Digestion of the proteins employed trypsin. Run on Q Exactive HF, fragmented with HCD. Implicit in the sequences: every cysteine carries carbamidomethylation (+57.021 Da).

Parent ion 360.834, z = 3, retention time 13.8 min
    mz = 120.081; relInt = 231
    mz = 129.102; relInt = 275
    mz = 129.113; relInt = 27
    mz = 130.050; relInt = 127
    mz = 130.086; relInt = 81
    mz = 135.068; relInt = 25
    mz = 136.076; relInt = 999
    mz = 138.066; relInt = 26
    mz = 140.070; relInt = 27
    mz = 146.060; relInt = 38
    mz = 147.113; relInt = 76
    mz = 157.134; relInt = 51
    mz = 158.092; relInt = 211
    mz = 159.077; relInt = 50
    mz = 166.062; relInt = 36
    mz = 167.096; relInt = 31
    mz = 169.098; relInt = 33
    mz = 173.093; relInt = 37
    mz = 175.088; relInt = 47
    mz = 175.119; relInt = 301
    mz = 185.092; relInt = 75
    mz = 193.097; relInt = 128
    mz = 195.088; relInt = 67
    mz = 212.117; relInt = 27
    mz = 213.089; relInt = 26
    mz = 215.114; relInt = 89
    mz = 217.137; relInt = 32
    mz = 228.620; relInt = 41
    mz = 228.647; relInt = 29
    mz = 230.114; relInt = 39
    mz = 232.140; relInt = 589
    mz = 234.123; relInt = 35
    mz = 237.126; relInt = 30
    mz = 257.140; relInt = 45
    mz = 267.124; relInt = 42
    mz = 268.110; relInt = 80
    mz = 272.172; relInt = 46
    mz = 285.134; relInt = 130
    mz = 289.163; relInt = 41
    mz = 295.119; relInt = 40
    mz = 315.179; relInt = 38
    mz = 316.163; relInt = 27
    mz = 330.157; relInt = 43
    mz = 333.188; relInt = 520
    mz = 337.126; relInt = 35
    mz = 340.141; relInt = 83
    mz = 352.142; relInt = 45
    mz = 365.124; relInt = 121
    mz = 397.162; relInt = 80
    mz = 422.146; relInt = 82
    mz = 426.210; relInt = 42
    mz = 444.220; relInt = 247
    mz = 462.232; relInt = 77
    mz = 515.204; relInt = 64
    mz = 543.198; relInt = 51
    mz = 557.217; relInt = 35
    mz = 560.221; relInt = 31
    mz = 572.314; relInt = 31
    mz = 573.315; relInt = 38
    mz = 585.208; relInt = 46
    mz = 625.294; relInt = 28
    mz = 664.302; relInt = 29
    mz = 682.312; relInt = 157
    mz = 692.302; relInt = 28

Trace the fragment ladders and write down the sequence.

The precursor appears at m/z 360.834 with charge 3+; its neutral mass is 1079.480 Da.

Stepping through the y ions from the C-terminus, beginning from water plus a proton (19.018):
y1 175.119: +156.101 = R
y2 232.140: +57.021 = G
y3 333.188: +101.048 = T
y4 462.232: +129.044 = E
y5 625.294: +163.062 = Y
y6 682.312: +57.018 = G
Step from the final y ion to the whole peptide (MH+): 398.18 = unidentified residues

Combined: [398.18]GYETGR. These steps give only the mass of each gap.

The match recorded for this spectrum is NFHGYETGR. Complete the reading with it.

The gap of 398.18 is NFH, calculated 398.170.
Total: 1079.478 Da calculated, 1079.480 Da from the precursor.

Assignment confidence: 99%
Fragment matches: {"120.081": "imm(F)", "129.113": "imm(R)", "136.076": "imm(Y)", "158.092": "y1-NH3", "159.077": "TG internal", "167.096": "y3++", "175.119": "y1", "195.088": "HG internal", "215.114": "y2-NH3", "232.140": "y2", "234.123": "a2", "257.140": "FH-CO internal", "285.134": "FH internal", "315.179": "y3-H2O", "316.163": "y3-NH3", "333.188": "y3", "444.220": "y4-H2O", "462.232": "y4", "625.294": "y5", "664.302": "y6-H2O", "682.312": "y6"}